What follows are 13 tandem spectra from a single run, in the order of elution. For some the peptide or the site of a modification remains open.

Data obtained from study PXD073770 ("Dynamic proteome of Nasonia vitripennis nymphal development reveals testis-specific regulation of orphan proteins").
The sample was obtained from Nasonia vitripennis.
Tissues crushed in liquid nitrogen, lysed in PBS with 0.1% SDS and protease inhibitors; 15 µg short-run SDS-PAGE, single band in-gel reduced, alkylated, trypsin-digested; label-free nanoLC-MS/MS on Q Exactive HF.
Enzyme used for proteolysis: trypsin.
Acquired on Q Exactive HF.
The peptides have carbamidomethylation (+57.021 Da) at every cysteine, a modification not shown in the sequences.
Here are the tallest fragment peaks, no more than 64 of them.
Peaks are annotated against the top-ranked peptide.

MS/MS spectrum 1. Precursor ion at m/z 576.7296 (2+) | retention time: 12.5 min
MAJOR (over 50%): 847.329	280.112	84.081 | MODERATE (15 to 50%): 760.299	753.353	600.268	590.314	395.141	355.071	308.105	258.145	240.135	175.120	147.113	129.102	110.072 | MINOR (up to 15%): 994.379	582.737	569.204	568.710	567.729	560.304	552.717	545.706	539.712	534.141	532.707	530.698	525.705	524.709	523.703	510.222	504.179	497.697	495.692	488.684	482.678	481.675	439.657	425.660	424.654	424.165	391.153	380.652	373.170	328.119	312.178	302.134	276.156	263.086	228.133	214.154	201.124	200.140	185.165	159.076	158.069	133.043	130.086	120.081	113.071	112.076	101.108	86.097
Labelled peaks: nothing assigned
Interpretation: not identified

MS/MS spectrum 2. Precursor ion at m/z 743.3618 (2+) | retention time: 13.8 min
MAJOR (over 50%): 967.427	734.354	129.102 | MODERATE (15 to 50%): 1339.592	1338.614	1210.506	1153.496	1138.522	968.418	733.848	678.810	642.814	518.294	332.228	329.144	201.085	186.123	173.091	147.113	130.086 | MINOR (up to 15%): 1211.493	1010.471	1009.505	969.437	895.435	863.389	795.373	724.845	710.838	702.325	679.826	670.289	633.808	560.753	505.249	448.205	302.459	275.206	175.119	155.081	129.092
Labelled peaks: nothing assigned
Interpretation: unidentified

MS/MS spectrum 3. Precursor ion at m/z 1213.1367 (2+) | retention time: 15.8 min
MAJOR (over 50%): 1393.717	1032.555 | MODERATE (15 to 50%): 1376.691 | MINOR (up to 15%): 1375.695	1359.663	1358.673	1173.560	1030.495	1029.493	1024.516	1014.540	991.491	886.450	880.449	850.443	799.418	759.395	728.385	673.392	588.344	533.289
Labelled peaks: nothing assigned
Interpretation: unassigned

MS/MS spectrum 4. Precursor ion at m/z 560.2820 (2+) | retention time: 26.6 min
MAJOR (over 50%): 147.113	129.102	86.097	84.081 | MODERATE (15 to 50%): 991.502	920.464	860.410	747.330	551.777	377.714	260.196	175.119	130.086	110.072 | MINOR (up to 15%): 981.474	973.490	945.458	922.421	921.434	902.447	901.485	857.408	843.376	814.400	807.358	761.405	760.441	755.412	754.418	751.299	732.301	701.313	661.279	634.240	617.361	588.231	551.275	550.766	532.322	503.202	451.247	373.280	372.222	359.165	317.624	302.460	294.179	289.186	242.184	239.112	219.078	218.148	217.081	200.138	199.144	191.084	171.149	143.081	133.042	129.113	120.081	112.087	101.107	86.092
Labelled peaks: 147.113 y1, 218.148 y2, 289.186 y3, 617.361 y6, 754.418 y7, 377.714 y7^2, 901.485 y8, 451.247 y8^2, 219.078 b2, 503.202 b4, 129.102 y1-18, 130.086 y1-17, 191.084 a2, 551.275 precursor-18^2, 551.777 precursor-17^2, 84.081 imm. K-17, 86.097 imm. L/I, 101.107 imm. K, 110.072 imm. H, 120.081 imm. F
Interpretation: SMFHNTIAAK (confidence 0.80) or something else (confidence 0.20)
Probable second peptide in the scan: KACNCLLLK [z=2] - 200.138 b2, 260.196 y2, 373.280 y3, 634.240 b5, 747.330 b6, 760.441 y6, 860.410 b7, 920.464 y7, 973.490 b8, 991.502 y8

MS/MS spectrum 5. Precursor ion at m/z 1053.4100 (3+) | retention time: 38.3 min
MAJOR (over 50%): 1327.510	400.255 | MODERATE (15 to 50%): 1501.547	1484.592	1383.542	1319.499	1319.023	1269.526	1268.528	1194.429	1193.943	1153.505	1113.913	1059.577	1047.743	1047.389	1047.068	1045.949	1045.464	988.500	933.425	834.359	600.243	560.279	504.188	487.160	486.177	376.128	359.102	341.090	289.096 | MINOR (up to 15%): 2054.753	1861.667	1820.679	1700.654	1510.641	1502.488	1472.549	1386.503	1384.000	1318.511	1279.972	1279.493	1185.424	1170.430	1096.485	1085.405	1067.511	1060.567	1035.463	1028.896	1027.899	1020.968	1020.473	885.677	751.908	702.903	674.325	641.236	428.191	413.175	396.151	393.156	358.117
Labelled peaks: nothing assigned
Interpretation: unidentified

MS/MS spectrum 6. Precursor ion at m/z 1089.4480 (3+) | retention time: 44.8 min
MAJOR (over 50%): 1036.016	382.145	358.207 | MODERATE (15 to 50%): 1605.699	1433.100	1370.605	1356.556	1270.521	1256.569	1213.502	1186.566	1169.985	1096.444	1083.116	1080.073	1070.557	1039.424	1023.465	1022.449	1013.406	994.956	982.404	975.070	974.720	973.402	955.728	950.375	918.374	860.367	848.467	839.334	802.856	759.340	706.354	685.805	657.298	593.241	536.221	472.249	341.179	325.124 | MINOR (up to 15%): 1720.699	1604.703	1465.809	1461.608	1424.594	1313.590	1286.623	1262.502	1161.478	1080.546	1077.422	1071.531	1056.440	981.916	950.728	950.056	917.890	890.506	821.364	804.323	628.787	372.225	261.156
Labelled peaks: nothing assigned
Interpretation: none found

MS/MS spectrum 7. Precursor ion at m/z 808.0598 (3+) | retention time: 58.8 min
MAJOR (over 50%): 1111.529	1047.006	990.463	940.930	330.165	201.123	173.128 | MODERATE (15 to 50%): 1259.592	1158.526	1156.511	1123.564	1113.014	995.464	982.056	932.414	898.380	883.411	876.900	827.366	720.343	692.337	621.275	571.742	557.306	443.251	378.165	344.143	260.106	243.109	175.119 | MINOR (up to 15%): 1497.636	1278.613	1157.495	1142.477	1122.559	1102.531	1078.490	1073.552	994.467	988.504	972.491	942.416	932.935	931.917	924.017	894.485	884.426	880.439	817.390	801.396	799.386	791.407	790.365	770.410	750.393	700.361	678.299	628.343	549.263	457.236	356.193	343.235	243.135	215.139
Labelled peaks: nothing assigned
Interpretation: no confident match

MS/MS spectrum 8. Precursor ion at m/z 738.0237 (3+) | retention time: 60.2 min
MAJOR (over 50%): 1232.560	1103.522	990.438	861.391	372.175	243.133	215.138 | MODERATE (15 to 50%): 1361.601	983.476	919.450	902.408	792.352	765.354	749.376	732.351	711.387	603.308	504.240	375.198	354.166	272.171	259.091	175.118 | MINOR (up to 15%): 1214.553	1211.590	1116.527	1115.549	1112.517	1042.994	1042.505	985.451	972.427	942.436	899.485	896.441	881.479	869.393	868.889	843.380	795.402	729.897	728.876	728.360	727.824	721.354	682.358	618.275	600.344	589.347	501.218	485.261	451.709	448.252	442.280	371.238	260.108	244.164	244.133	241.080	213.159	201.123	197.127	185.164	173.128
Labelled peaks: nothing assigned
Interpretation: unassigned
Part of the spectrum fits: IEELEEEVEAER [z=2] - 175.118 y1, 243.133 b2, 372.175 b3, 375.198 y3, 485.261 b4, 504.240 y4, 603.308 y5, 732.351 y6, 861.391 y7, 990.438 y8, 1103.522 y9, 1232.560 y10, 1361.601 y11

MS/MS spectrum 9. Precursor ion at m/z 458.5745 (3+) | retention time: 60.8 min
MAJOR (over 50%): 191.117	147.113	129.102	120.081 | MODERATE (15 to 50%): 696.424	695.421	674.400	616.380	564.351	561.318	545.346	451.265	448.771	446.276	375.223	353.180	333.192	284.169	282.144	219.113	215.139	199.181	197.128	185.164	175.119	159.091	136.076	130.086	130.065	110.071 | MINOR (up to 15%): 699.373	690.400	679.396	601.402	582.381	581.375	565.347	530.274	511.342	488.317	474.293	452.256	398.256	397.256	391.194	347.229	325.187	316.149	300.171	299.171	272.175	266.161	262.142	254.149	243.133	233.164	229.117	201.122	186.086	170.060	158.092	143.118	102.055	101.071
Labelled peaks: nothing assigned
Interpretation: no confident match

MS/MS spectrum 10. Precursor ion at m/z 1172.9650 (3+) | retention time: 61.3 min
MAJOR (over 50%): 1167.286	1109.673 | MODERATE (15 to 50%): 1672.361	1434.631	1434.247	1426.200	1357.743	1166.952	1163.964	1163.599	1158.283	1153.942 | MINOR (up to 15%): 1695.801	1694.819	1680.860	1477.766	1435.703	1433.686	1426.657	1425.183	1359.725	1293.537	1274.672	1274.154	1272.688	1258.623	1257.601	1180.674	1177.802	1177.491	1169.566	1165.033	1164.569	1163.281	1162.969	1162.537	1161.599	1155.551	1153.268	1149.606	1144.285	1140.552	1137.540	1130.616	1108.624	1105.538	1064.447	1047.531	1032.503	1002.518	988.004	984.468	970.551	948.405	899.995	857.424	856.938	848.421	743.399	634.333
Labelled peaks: 848.421 y7, 1032.503 y9, 1257.601 y11, 1274.154 y24^2, 1680.860 y31^2, 970.551 b8, 1180.674 b10, 1130.616 b21^2, 1477.766 b28^2, 1694.819 y16-17, 1672.361 y31-17^2, 1166.952 precursor-18^3, 1167.286 precursor-17^3
Interpretation: RPIYIAQQPIPTINSLPSGGRPQPSPSTPQYR (confidence 0.60) or something else (confidence 0.40)

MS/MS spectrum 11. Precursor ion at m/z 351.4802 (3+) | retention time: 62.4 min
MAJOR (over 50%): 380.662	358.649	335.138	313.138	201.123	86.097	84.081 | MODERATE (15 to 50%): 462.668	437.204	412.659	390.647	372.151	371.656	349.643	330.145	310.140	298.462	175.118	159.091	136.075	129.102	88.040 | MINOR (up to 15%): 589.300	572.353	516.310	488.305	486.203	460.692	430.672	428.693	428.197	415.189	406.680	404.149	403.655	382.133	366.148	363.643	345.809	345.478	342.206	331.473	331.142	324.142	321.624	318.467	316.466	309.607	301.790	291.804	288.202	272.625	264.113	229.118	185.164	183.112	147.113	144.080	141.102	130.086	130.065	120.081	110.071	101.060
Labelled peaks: nothing assigned
Interpretation: no confident match

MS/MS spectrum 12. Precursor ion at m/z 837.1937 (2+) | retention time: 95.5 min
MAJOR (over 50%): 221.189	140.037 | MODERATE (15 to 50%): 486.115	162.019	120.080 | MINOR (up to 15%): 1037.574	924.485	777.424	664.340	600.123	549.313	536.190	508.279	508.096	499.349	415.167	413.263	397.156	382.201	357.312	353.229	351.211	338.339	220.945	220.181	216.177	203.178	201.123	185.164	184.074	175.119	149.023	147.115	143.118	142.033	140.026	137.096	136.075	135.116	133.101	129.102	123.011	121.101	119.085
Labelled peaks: nothing assigned
Interpretation: no reliable match

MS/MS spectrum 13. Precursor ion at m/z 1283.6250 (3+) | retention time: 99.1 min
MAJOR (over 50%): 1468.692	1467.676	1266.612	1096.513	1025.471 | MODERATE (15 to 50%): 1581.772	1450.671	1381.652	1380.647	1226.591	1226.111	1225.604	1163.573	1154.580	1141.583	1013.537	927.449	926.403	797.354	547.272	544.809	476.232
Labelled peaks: nothing assigned
Interpretation: not identified